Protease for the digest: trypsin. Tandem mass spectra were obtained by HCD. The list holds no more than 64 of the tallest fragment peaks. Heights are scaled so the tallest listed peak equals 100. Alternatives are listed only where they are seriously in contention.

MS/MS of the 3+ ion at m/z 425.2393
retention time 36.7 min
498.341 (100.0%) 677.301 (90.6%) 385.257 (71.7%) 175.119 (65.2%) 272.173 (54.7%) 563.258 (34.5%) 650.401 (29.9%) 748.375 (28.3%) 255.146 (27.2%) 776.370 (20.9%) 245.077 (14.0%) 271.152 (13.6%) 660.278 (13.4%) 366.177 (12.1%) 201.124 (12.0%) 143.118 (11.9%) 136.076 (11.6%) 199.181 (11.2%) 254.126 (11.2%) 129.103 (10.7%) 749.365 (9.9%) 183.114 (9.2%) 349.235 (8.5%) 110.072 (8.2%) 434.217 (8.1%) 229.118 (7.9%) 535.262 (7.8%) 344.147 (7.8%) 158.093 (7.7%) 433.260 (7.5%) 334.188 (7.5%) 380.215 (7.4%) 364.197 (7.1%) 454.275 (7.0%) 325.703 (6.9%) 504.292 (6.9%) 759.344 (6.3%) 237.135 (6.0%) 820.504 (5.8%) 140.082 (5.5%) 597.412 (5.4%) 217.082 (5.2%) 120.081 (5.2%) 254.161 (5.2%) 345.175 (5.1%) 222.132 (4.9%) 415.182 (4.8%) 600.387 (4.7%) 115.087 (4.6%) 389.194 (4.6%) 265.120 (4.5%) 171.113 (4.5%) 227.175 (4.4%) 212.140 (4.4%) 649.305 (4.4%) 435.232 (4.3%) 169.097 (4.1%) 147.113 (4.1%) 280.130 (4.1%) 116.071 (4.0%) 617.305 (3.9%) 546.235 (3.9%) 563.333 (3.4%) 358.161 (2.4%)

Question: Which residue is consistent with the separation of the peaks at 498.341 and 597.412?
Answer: It works out to 99.071, which fits valine (V) (residue mass 99.068).

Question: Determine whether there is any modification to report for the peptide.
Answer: No reportable modification.

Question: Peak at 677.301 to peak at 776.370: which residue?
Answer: Spacing 99.069 -> valine (V), residue mass 99.068.

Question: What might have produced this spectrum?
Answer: NRYENVIIPR - 0.99

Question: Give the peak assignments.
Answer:
175.12 y1
272.17 y2
385.26 y3
498.34 y4
597.41 y5
271.15 b2
434.22 b3
563.26 b4
677.30 b5
776.37 b6
158.09 y1-NH3
254.16 y2-H2O
255.15 y2-NH3
254.13 b2-NH3
546.24 b4-NH3
660.28 b5-NH3
759.34 b6-NH3
535.26 a4
649.31 a5
748.38 a6
199.18 internal II-CO
227.18 internal II
136.08 imm Y

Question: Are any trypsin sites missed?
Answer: 1, C-terminal to R2.